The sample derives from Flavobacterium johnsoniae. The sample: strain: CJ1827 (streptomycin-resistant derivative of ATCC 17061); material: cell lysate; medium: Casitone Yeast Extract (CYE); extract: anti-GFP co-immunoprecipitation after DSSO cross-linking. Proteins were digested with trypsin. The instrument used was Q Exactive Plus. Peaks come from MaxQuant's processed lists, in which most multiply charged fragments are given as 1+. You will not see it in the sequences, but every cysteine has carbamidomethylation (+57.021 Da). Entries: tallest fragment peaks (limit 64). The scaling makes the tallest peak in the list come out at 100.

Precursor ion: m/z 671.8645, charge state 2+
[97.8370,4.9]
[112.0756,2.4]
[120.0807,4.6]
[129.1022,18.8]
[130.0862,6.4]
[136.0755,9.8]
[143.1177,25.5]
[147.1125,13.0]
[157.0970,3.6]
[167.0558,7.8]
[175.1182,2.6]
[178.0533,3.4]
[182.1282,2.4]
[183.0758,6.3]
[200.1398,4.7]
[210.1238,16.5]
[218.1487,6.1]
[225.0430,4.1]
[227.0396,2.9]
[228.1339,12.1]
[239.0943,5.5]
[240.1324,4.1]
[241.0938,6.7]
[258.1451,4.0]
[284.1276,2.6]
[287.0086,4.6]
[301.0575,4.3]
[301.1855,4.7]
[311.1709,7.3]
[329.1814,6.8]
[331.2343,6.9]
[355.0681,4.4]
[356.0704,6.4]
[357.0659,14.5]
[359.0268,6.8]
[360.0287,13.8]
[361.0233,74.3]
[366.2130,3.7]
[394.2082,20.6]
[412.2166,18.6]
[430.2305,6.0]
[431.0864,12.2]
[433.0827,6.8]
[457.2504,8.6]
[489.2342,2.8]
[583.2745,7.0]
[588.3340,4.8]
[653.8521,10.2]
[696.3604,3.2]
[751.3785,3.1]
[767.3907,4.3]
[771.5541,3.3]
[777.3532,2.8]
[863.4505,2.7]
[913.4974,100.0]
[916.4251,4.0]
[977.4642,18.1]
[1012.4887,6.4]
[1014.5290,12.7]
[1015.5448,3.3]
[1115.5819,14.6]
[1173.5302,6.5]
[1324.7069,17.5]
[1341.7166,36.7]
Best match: [Formyl]-KATTPEVAADLAK, probability 0.60; alternatively K[Formyl]ATTPEVAADLAK, probability 0.25
Source protein: TPR repeat-containing protein (Fjoh_0488, A5FMN9); Position in protein: 437-449; Measured neutral mass: 1341.714 Da
Matched peaks for the first candidate:
147.1125 → y1
218.1487 → y2
331.2343 → y3
588.3340 → y6
913.4974 → y9
457.2504 → y9^2
1014.5290 → y10
1115.5819 → y11
157.0970 → b1
228.1339 → b2
329.1814 → b3
430.2305 → b4
1012.4887 → b10
130.0862 → y1-NH3
210.1238 → b2-H2O
311.1709 → b3-H2O
412.2166 → b4-H2O
129.1022 → a1
200.1398 → a2
301.1855 → a3
583.2745 → internal PEVAAD